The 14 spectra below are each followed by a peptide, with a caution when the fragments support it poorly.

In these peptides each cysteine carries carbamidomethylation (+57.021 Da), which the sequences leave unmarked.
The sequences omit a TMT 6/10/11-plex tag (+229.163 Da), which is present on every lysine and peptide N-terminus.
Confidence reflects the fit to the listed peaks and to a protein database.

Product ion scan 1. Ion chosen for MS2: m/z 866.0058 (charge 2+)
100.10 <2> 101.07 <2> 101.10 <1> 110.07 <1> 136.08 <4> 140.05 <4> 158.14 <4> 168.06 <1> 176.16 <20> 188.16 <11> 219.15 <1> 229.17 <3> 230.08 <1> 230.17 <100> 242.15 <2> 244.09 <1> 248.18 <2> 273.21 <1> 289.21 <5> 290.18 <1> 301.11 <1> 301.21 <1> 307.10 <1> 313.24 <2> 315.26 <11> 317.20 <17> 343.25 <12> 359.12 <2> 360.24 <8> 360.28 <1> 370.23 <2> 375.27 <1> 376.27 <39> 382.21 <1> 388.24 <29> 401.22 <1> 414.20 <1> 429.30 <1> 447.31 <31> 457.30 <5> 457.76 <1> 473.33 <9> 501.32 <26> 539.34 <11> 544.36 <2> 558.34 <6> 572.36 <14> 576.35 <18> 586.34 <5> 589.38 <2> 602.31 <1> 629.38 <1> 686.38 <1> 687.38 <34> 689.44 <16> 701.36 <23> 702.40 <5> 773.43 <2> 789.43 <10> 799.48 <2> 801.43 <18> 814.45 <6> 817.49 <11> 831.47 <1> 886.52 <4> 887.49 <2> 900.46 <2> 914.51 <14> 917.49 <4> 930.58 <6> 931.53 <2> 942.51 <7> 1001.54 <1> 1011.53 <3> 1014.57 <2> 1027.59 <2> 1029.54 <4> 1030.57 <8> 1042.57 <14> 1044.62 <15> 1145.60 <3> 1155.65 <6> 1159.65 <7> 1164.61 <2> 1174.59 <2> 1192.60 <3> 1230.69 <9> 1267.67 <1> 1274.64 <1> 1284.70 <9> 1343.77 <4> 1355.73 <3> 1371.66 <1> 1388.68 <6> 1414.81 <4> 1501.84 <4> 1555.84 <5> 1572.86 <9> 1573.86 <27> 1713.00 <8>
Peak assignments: no ion series assigned
Best hit: no peptide assigned

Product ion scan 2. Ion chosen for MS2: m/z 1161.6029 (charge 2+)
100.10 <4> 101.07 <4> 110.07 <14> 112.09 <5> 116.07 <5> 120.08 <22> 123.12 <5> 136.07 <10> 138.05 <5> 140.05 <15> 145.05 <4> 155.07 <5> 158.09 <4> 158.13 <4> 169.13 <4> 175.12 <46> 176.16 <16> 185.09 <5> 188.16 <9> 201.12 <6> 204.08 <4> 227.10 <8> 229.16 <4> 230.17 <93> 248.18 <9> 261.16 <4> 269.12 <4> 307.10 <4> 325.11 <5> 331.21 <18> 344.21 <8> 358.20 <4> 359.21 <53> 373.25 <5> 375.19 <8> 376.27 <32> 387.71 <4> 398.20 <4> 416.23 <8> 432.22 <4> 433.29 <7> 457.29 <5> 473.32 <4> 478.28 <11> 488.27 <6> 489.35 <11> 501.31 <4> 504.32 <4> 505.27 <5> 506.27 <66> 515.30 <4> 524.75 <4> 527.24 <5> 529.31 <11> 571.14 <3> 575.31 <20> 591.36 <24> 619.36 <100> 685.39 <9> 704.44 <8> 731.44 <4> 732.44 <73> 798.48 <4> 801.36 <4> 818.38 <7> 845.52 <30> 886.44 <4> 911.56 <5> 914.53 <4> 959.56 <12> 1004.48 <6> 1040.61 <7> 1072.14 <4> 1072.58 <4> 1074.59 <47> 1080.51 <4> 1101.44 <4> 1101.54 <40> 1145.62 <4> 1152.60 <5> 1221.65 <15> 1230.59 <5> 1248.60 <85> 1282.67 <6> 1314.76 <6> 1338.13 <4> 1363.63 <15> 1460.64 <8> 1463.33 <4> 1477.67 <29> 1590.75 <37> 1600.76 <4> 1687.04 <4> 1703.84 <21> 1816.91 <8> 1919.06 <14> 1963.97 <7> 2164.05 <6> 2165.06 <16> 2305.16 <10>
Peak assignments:
y1+	175.12
y3+	375.19
y4+	488.27
y5+	575.31
y7+	818.38
y9+	1004.48
y10+	1101.54
y11+	1248.60
y12+	1363.63
y13+	1477.67
y14+	1590.75
y15+	1703.84
y16+	1816.91
y17+	1963.97
b1+	359.21
b2+	506.27
b3+	619.36
b4+	732.44
b5+	845.52
b6+	959.56
b7+	1074.59
b8+	1221.65
y1-NH3+	158.09
y7-NH3+	801.36
y11-H2O+	1230.59
y13-NH3+	1460.64
a1+	331.21
a2+	478.28
a3+	591.36
a4+	704.44
int(PS)	185.09
int(SI)	201.12
int(FL)	261.16
int(PSVN)	398.20
int(PSVNE)	527.24
R-NH3 immonium	112.09
F immonium	120.08
cleaved tag	230.17
Best hit: EFLILNDFPSVNESIAER [90%]
Formula: C102[13C]4H165N24[15N]O33
Precursor error: -8.3 ppm
Matched intensity: 71%

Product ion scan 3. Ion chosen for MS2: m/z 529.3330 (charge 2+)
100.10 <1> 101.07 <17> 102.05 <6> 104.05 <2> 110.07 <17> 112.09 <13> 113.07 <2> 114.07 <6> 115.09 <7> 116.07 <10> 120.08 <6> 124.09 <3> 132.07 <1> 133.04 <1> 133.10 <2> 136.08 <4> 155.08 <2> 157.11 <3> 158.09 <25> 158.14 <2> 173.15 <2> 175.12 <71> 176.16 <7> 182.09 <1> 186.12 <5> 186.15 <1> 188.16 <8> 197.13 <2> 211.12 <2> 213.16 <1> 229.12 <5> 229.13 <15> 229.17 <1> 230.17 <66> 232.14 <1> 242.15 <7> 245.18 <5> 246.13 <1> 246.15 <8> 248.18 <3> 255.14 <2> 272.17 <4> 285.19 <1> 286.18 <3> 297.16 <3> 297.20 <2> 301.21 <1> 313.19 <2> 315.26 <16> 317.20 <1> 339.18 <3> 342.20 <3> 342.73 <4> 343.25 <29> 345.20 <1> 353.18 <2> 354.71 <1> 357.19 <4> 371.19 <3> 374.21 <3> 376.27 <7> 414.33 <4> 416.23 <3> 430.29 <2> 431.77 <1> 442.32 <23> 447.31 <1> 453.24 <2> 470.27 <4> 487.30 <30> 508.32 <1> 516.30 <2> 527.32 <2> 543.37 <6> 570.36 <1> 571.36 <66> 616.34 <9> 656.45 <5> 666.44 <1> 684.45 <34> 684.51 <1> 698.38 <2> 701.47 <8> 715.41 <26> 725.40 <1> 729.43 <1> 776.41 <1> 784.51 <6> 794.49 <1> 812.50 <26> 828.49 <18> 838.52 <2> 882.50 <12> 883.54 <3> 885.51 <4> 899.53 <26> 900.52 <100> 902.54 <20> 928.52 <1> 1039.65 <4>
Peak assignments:
y1+	175.12
y2+	246.15
y3+	374.21
y4+	487.30
y5+	616.34
y6+	715.41
b1+	343.25
b2+	442.32
b3+	571.36
b4+	684.45
b5+	812.50
b6+	883.54
y1-H2O+	157.11
y1-NH3+	158.09
y2-NH3+	229.13
y3-NH3+	357.19
y4-NH3+	470.27
y6-NH3+	698.38
b4-H2O+	666.44
b5-H2O+	794.49
a1+	315.26
a2+	414.33
a3+	543.37
a4+	656.45
a5+	784.51
int(VE)	229.12
int(LQ)	242.15
int(LQA)	313.19
int(VEL)	342.20
int(ELQ-H2O)	353.18
int(ELQ)	371.19
Q immonium	101.07
E immonium	102.05
R-NH3 immonium	112.09
cleaved tag	230.17
Best hit: LVELQAR [95%]
Formula: C44[13C]4H85N12[15N]O13
Precursor error: +1.9 ppm
Matched intensity: 61%

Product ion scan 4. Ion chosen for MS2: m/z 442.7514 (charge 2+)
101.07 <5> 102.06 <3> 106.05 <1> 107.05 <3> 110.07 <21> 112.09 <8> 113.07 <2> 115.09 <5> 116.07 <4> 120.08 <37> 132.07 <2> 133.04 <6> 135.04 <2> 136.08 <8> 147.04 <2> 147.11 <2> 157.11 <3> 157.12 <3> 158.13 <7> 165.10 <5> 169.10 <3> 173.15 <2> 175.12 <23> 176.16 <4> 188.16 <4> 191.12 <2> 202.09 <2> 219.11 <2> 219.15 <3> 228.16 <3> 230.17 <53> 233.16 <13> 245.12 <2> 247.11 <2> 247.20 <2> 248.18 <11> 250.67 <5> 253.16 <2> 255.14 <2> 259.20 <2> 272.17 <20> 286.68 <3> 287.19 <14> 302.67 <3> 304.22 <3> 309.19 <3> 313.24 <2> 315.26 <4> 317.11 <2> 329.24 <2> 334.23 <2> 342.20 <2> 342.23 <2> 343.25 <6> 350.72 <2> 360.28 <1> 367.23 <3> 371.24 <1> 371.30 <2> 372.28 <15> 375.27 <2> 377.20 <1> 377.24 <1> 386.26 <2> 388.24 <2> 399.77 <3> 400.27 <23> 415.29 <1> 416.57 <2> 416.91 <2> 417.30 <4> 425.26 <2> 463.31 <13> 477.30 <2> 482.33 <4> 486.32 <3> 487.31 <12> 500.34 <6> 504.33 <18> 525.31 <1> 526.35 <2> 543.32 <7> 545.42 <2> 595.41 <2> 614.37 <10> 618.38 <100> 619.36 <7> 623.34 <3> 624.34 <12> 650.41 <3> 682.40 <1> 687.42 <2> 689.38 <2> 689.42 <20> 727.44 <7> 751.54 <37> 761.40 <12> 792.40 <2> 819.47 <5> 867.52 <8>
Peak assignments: no ion series assigned
Best hit: unknown

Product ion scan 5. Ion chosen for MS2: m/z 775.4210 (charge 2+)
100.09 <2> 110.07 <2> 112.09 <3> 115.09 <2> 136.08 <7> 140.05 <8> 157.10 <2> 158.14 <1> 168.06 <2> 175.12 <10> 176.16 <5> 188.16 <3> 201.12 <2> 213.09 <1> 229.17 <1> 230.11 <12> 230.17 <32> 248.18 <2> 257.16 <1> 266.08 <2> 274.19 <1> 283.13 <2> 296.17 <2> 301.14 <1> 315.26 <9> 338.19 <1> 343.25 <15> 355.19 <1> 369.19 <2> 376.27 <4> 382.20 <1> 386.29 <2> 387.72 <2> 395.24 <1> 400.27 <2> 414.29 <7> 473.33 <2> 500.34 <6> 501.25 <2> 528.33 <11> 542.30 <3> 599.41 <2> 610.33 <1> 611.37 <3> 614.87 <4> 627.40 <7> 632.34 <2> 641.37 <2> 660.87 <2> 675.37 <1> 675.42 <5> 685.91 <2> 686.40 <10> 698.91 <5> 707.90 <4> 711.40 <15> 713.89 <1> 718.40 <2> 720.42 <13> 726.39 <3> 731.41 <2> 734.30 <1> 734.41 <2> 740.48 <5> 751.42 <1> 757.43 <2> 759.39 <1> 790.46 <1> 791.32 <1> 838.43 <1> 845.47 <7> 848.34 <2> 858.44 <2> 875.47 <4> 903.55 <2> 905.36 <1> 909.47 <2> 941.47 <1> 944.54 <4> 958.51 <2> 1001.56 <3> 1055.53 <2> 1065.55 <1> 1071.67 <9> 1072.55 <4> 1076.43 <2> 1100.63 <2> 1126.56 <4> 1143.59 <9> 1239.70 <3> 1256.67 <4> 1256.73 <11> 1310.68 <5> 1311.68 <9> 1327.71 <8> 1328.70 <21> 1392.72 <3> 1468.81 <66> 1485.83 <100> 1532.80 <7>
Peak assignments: no ion series assigned
Best hit: unassigned

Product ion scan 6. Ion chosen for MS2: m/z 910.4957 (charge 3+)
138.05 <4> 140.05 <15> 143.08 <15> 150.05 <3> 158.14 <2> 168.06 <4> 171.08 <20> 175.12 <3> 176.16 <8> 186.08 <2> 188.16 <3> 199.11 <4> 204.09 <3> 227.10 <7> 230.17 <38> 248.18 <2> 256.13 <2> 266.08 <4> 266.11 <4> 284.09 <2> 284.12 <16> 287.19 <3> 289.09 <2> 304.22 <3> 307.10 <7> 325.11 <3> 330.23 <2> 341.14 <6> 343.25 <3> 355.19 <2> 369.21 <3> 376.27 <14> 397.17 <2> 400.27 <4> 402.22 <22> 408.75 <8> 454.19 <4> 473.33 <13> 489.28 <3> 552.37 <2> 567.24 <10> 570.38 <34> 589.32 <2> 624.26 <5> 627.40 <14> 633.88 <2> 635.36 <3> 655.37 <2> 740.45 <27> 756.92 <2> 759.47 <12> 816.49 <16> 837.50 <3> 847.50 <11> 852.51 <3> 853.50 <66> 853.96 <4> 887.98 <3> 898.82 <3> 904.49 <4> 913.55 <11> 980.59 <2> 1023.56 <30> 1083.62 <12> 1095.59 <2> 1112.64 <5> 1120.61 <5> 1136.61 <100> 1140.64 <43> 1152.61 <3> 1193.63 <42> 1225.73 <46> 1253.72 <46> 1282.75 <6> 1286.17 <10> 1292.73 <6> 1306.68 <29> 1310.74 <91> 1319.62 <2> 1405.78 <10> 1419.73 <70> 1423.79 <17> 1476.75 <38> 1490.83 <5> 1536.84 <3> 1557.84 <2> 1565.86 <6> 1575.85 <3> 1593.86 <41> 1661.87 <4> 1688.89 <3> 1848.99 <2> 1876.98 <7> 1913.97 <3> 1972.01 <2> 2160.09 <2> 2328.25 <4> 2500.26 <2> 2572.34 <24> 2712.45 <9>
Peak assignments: no ion series assigned
Best hit: no peptide assigned

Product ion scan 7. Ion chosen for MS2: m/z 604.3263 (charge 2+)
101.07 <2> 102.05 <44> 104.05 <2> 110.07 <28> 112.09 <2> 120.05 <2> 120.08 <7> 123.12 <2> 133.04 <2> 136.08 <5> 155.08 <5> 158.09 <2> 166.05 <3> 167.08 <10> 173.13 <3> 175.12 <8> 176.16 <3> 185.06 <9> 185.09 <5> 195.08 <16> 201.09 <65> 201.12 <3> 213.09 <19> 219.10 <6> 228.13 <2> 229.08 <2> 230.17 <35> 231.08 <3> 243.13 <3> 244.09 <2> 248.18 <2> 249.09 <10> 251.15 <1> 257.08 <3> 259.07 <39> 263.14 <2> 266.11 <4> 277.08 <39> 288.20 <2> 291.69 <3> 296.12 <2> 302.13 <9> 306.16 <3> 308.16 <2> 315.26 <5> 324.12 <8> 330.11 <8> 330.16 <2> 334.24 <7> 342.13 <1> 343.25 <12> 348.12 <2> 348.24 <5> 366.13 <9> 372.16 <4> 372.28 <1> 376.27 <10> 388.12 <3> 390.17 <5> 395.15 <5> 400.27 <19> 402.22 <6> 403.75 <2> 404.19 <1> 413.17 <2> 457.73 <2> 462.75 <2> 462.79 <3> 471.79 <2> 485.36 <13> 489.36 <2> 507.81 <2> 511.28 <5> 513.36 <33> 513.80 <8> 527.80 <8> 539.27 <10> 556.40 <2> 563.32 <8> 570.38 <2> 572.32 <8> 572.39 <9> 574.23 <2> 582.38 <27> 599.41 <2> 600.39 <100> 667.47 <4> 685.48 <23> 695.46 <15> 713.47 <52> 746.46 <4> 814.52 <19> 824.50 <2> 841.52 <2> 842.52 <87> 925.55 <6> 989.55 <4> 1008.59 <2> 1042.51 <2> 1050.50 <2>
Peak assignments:
y2+	219.10
y3+	366.13
b1+	343.25
b2+	400.27
b3+	513.36
b4+	600.39
b5+	713.47
b6+	842.52
b7+	989.55
y2-H2O+	201.09
y3-CH4SO+	302.13
y3-H2O+	348.12
b4-H2O+	582.38
b5-H2O+	695.46
b6-H2O+	824.50
b7-CH4SO+	925.55
a1+	315.26
a2+	372.28
a3+	485.36
a4+	572.39
a5+	685.48
a6+	814.52
precursor-CH4SO++	572.32
int(LS-CO)	173.13
int(LS)	201.12
int(LE)	243.13
int(EM[Oxidation]-CO)	249.09
int(EM[Oxidation]-H2O)	259.07
int(EM[Oxidation])	277.08
int(SLE)	330.16
int(LEM[Oxidation]-H2O)	372.16
int(LEM[Oxidation])	390.17
E immonium	102.05
M immonium	104.05
cleaved tag	230.17
Best hit: LGLSLEM[Oxidation]EA [90%]
Formula: C49[13C]4H91N10[15N]O18S
Precursor error: +1.0 ppm
Matched intensity: 71%

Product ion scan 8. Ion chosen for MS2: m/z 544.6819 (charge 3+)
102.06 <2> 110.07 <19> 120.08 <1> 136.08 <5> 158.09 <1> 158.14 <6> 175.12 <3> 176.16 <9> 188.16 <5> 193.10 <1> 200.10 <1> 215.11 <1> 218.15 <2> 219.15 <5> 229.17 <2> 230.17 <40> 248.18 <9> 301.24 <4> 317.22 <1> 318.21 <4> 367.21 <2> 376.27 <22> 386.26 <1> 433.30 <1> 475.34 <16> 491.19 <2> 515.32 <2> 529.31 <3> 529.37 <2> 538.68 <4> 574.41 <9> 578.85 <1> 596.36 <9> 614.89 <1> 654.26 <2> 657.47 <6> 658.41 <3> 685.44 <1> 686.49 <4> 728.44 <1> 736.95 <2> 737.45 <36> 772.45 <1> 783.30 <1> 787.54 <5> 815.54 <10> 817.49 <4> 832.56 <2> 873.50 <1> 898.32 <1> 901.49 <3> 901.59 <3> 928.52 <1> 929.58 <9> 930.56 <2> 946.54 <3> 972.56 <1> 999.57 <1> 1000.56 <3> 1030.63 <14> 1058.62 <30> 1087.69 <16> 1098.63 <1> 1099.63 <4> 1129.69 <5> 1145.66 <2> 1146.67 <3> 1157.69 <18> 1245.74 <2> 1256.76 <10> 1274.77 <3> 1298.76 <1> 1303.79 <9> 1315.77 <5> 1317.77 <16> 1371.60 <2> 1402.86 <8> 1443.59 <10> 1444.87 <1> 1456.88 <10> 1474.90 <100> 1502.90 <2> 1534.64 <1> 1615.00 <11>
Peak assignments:
y1+	376.27
y2+	475.34
y3+	574.41
y5+	817.49
y6+	946.54
y7+	1303.79
b2+	686.49
b3+	815.54
b4+	929.58
b5+	1058.62
b6+	1157.69
b7+	1256.76
y4-H2O+	685.44
y6-H2O+	928.52
a1+	301.24
a3+	787.54
a4+	901.59
a5+	1030.63
a6+	1129.69
precursor-H2O+++	538.68
E immonium	102.06
cleaved tag	230.17
Best hit: VKENEVVK [98%]
Formula: C65[13C]12H133N14[15N]3O20
Precursor error: +0.8 ppm
Matched intensity: 38%

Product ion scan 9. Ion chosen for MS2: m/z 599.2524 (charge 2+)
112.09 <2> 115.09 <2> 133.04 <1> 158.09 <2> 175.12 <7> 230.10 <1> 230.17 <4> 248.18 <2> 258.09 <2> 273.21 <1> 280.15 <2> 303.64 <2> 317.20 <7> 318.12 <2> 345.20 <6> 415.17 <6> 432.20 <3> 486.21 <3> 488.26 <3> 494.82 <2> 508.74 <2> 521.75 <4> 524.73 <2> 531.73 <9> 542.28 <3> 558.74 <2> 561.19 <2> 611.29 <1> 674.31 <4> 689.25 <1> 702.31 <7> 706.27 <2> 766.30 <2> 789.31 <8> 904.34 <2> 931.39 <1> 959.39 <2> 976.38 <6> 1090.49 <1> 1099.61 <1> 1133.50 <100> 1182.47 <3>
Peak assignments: no ion series assigned
Best hit: no confident match

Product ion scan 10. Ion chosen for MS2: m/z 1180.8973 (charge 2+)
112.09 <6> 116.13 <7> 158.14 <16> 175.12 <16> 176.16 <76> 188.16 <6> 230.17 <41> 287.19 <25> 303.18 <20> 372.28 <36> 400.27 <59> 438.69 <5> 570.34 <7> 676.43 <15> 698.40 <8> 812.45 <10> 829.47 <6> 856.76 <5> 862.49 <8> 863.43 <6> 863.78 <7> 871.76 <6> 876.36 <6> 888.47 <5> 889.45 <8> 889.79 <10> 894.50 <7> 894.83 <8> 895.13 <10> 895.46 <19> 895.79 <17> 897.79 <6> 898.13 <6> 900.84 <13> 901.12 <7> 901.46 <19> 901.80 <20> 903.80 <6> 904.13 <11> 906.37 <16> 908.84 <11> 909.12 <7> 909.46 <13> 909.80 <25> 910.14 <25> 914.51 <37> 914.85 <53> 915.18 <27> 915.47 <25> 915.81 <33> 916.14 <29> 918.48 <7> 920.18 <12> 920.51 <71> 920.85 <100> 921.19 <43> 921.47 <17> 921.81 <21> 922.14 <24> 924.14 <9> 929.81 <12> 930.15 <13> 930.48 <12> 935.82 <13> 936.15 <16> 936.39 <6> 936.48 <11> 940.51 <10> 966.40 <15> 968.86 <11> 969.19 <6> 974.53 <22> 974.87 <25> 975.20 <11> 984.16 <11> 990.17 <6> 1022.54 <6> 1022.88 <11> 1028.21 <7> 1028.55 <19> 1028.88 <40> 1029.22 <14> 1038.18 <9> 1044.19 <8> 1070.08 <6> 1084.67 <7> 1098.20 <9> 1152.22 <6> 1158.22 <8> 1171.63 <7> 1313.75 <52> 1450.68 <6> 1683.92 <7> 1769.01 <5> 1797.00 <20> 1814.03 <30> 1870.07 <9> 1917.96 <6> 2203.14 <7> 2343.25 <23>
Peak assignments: no ion series assigned
Best hit: none found

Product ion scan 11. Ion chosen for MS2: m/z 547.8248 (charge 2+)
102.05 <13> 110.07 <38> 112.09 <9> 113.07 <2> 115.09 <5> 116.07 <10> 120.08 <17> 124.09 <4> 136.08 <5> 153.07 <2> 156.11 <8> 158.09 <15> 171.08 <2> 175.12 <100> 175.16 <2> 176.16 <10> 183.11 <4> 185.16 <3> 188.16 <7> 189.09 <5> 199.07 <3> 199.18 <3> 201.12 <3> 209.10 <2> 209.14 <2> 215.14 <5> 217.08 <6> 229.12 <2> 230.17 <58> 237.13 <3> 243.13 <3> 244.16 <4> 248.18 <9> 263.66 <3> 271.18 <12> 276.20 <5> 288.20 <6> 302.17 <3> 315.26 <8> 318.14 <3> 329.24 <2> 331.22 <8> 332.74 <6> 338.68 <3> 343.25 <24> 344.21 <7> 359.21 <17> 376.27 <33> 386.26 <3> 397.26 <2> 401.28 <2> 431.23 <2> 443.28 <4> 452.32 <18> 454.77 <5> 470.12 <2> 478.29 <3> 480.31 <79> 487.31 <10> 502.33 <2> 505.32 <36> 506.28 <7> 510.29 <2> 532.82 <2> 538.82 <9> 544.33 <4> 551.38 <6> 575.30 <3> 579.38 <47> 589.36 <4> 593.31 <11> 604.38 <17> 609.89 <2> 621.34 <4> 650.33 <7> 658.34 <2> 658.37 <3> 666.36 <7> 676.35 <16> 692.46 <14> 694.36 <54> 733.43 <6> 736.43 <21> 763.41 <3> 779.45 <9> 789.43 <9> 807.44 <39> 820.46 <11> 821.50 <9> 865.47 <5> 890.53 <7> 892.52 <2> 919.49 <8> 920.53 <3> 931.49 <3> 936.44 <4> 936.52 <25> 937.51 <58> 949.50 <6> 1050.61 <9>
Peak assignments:
y1+	175.12
y2+	288.20
y3+	401.28
y4+	502.33
y5+	589.36
y6+	736.43
b1+	359.21
b2+	506.28
b3+	593.31
b4+	694.36
b5+	807.44
b6+	920.53
y1-NH3+	158.09
y2-NH3+	271.18
b3-H2O+	575.30
b4-H2O+	676.35
b5-H2O+	789.43
a1+	331.22
a2+	478.29
a4+	666.36
a5+	779.45
precursor-H2O++	538.82
int(STI)	302.17
E immonium	102.05
R-NH3 immonium	112.09
F immonium	120.08
cleaved tag	230.17
Best hit: EFSTILR [30%]; alternatively EFTSILR [15%]
Two adjacent residues could be the other way round.

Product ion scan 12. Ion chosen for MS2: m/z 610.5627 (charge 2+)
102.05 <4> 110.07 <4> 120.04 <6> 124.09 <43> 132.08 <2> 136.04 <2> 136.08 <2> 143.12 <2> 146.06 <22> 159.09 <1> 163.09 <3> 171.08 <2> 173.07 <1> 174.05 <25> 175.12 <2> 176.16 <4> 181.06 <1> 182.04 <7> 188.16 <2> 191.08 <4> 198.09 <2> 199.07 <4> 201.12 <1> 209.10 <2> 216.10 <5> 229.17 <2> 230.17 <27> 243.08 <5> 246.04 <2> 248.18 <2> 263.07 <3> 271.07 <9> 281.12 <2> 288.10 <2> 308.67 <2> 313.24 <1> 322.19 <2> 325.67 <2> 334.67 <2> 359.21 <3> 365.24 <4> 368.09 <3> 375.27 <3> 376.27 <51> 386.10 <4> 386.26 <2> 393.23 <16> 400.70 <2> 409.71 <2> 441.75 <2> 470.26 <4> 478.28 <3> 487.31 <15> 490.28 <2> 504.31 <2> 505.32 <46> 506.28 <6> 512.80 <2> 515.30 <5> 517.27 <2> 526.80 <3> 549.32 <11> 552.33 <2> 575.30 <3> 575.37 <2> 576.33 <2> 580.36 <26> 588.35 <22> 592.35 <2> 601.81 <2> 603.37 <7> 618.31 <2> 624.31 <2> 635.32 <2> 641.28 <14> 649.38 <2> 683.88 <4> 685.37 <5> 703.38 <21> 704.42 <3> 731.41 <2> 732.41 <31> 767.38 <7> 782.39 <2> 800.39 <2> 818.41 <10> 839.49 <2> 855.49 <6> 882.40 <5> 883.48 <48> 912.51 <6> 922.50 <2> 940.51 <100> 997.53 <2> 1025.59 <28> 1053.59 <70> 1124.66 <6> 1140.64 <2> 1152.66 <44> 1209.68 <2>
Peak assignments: no ion series assigned
Best hit: unidentified

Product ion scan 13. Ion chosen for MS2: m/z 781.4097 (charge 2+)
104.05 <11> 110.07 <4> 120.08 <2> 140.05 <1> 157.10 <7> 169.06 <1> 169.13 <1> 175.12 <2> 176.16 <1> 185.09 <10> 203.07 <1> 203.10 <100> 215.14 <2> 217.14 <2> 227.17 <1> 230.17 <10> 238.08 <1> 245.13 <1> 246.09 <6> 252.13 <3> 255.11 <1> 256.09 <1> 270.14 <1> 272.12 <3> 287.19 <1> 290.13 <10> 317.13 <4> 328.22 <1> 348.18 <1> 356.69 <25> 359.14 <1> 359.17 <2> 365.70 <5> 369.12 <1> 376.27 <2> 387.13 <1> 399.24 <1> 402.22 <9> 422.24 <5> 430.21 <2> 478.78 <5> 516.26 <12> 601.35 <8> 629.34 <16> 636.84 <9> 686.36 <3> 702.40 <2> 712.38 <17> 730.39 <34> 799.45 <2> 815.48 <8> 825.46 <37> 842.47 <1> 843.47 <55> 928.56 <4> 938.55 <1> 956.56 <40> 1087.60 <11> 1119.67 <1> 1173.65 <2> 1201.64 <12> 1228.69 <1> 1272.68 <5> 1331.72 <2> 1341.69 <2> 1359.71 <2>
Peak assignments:
y2+	203.10
y3+	290.13
b1+	287.19
b2+	402.22
b3+	516.26
b4+	629.34
b5+	730.39
b6+	843.47
b7+	956.56
b8+	1087.60
b9+	1201.64
b10+	1272.68
b11+	1359.71
y2-H2O+	185.09
y3-H2O+	272.12
b5-H2O+	712.38
b6-H2O+	825.46
b7-H2O+	938.55
b11-H2O+	1341.69
a4+	601.35
a5+	702.40
a6+	815.48
a7+	928.56
a9+	1173.65
a11+	1331.72
int(IT)	215.14
int(LM-CO)	217.14
int(LL)	227.17
int(LM)	245.13
int(MN)	246.09
int(MNA)	317.13
int(ITL)	328.22
int(LMN)	359.17
int(LMNA)	430.21
M immonium	104.05
cleaved tag	230.17
Best hit: GDNITLLMNASPS [99%]
Formula: C63[13C]4H113N16[15N]O23S
Precursor error: +1.8 ppm
Matched intensity: 83%

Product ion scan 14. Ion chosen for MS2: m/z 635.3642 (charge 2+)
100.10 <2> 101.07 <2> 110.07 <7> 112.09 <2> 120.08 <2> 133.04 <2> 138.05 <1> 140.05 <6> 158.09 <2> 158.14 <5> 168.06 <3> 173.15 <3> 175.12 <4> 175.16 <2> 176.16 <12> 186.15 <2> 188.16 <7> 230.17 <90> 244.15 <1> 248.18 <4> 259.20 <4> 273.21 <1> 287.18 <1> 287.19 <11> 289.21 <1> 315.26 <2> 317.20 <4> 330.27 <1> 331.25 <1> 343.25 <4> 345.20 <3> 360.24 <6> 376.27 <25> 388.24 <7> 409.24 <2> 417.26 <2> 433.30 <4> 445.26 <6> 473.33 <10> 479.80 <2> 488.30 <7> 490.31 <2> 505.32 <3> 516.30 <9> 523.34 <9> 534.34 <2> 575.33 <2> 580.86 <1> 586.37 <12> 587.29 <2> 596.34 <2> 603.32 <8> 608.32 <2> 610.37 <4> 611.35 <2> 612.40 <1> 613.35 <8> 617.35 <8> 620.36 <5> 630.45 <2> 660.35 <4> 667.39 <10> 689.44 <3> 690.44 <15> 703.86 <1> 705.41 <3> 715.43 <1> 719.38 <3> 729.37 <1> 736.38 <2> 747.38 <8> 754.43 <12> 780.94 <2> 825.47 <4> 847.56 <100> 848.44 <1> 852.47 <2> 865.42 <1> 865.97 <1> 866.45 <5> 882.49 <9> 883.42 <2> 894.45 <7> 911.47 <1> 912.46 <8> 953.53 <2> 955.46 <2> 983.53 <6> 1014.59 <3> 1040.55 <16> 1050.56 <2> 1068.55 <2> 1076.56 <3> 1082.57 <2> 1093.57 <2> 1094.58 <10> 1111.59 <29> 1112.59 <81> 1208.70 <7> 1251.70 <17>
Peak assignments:
y1+	376.27
y2+	433.30
y3+	534.34
y5+	705.41
y6+	852.47
y7+	953.53
b1+	317.20
b5+	736.38
b7+	894.45
a1+	289.21
a7+	866.45
F immonium	120.08
cleaved tag	230.17
Best hit: STFGNTGK [70%]

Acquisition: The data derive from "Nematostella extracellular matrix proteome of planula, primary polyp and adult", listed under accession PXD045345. Sample origin: Nematostella vectensis. Digestion enzyme: trypsin. The experiment used Q Exactive as its mass spectrometer.